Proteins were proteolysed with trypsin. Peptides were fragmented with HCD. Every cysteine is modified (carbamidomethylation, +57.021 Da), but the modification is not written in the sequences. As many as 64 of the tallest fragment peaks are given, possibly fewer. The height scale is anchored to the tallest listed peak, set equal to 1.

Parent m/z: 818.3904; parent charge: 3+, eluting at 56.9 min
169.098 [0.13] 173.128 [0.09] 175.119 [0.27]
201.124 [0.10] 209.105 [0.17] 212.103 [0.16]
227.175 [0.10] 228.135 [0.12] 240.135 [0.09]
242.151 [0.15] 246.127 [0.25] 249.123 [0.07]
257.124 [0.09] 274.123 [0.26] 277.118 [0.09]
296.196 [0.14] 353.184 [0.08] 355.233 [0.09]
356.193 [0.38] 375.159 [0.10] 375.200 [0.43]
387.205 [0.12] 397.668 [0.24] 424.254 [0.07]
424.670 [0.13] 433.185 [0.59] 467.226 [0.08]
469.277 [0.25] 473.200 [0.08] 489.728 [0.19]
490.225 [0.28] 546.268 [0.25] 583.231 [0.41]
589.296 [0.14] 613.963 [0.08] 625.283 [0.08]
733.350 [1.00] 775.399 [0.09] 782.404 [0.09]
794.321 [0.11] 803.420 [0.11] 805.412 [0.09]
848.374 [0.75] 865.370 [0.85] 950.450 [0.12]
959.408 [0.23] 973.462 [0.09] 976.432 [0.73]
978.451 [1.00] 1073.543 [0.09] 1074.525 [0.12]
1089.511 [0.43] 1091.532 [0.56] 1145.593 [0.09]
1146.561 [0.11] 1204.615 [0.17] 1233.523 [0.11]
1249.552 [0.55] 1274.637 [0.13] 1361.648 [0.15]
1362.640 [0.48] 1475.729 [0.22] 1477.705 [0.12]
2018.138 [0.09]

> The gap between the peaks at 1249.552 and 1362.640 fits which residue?
The spacing of 113.088 matches leucine or isoleucine (L/I), whose residue mass is 113.084.

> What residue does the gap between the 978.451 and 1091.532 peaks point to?
The two peaks differ by 113.081; this matches leucine or isoleucine (L/I), residue mass 113.084.

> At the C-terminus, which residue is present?
Arginine (R).

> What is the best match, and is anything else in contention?
AHMENPNAIILCIQDGSVDAER [0.99]

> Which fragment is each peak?
175.119 (y1) | 209.105 (b2) | 212.103 (internal NP) | 227.175 (internal II) | 242.151 (internal IQ) | 246.127 (internal LC-CO) | 274.123 (internal LC) | 375.200 (y3) | 387.205 (internal ILC) | 397.668 (b7++) | 424.670 (b8-NH3++) | 433.185 (b8++) | 473.200 (y4-NH3) | 489.728 (b9++) | 490.225 (y4) | 546.268 (b10++) | 583.231 (b5) | 589.296 (y5) | 625.283 (y11++) | 733.350 (y7) | 794.321 (b7) | 848.374 (y8) | 865.370 (b8) | 950.450 (a9) | 959.408 (y9-NH3) | 973.462 (b18-H2O++) | 976.432 (y9) | 978.451 (b9) | 1089.511 (y10) | 1091.532 (b10) | 1204.615 (b11) | 1249.552 (y11) | 1362.640 (y12) | 1475.729 (y13)

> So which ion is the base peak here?
m/z 733.350: y7, the last 7 residues (GSVDAER), charge 1+.

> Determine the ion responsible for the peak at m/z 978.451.
Ion b9 is the peak at m/z 978.451: the first 9 residues (AHMENPNAI), charge 1+.

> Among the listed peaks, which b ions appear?
b2, b5, b7, b8, b9, b10 and b11.